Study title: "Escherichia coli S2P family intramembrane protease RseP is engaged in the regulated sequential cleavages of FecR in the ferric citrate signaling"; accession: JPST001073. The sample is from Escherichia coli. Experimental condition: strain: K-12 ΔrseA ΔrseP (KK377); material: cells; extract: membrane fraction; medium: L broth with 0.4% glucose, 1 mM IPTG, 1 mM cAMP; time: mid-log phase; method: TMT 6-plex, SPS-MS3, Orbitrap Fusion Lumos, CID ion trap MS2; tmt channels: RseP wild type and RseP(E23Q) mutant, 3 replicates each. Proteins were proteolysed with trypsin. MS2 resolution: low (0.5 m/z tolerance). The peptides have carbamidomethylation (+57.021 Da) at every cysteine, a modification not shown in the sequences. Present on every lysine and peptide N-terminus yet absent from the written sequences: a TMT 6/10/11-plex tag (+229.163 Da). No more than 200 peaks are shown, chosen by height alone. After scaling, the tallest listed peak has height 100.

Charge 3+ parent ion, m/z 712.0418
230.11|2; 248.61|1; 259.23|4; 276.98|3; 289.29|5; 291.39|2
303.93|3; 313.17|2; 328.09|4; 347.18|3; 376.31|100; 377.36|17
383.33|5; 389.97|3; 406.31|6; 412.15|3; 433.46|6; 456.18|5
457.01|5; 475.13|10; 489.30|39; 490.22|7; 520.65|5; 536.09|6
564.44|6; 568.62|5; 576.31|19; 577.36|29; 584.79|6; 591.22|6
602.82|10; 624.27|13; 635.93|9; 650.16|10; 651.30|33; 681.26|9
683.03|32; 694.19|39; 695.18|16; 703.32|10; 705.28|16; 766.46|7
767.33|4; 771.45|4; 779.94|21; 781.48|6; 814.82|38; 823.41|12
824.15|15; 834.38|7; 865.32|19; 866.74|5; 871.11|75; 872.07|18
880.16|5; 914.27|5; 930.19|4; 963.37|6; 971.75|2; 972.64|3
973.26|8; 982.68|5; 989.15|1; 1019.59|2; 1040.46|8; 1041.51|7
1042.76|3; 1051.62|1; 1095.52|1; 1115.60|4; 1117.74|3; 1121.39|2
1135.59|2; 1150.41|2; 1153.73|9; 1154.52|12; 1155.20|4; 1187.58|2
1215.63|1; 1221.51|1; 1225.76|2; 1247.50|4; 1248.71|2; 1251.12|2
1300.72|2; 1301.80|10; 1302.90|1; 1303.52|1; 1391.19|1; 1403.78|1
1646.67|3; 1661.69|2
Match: M[+15.9949]TESFAQLFEESLK (prob. 99%)
Elemental formula: C90[13C]8H154N18[15N]2O30S | Theoretical neutral mass: 2133.1070 Da | Share of listed intensity explained: 57% | Backbone bonds with an ion: 8 of 13 | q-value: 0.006 | Species: Escherichia coli
Matched peaks:
376.31  y1+
489.30  y2+
576.31  y3+
705.28  y4+
834.38  y5+
694.19  b4+
1040.46  b7+
520.65  b7++
1153.73  b8+
577.36  b8++
651.30  b9++
779.94  b11++
602.82  y8-H2O++
1135.59  b8-H2O+
814.82  b12-H2O++
871.11  b13-H2O++
823.41  b12++ or b5-H2O+
377.36  y1+ isotope
490.22  y2+ isotope
695.18  b4+ isotope